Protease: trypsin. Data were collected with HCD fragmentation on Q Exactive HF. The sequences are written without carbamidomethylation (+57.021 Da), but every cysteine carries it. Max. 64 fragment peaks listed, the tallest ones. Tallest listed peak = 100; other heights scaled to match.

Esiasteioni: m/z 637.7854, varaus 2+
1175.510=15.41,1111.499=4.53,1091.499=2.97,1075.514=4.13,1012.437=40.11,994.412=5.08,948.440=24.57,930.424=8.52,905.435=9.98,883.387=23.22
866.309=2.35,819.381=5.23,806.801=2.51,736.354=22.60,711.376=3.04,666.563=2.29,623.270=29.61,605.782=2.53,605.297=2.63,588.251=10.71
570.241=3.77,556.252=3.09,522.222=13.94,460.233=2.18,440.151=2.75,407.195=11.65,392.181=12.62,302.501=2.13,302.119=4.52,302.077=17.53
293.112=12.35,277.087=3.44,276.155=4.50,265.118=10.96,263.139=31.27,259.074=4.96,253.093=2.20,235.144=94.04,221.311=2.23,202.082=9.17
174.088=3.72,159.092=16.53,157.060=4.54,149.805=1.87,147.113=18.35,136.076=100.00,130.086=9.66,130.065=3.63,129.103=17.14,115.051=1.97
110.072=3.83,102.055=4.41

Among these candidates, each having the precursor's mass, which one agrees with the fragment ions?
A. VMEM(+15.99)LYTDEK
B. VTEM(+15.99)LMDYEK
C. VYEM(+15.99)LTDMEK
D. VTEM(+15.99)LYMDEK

C
Matched fragment ions of the b and y series: 4 for A, 4 for B, 11 for C and 5 for D.

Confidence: 99%
Labelled peaks: 102.055: imm. E, 129.103: y1-H2O, 130.086: y1-NH3, 136.076: imm. Y, 147.113: y1, 235.144: a2, 259.074: internal EM(+15.99)-H2O, 263.139: b2, 265.118: internal YE-CO, 276.155: y2, 277.087: internal EM(+15.99), 293.112: internal YE, 392.181: b3, 407.195: y3, 440.151: internal YEM(+15.99), 522.222: y4, 556.252: y9-CH4SO²⁺, 588.251: y9²⁺, 605.782: precursor-CH4SO²⁺, 623.270: y5, 736.354: y6, 883.387: y7, 994.412: y8-H2O, 1012.437: y8, 1111.499: y9-CH4SO